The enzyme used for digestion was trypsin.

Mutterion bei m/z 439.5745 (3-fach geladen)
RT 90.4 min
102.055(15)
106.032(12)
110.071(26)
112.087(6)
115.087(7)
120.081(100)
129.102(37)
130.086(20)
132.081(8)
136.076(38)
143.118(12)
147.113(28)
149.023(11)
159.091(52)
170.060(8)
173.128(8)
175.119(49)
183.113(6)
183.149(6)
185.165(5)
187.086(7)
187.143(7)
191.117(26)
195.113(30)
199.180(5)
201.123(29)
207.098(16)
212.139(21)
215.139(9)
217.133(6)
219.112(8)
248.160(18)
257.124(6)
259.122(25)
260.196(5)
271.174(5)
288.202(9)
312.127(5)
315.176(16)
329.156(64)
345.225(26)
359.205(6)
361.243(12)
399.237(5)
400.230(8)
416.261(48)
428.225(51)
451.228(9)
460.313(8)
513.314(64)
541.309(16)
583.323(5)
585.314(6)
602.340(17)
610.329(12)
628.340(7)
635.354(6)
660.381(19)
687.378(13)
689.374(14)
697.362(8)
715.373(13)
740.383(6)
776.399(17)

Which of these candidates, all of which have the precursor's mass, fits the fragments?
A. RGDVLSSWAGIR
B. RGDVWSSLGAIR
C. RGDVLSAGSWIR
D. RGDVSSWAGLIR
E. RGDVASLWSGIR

Answer: A
The b and y ions that match come to 13 for A, 6 for B, 8 for C, 4 for D and 5 for E.

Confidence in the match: 0.99
Fragment annotation: [(513.31, "a5"), (329.16, "b3"), (159.09, "W immonium"), (428.23, "b4"), (175.12, "y1"), (416.26, "y4"), (345.23, "y3"), (602.34, "y5"), (776.40, "y7"), (541.31, "b5"), (689.37, "y6"), (687.38, "a7"), (715.37, "b7"), (610.33, "b6-H2O"), (288.20, "y2"), (451.23, "b8 2+"), (697.36, "b7-H2O"), (400.23, "a4"), (628.34, "b6"), (585.31, "y5-NH3"), (112.09, "R-NH3 immonium"), (399.24, "y4-NH3"), (312.13, "b3-NH3"), (271.17, "y2-NH3")]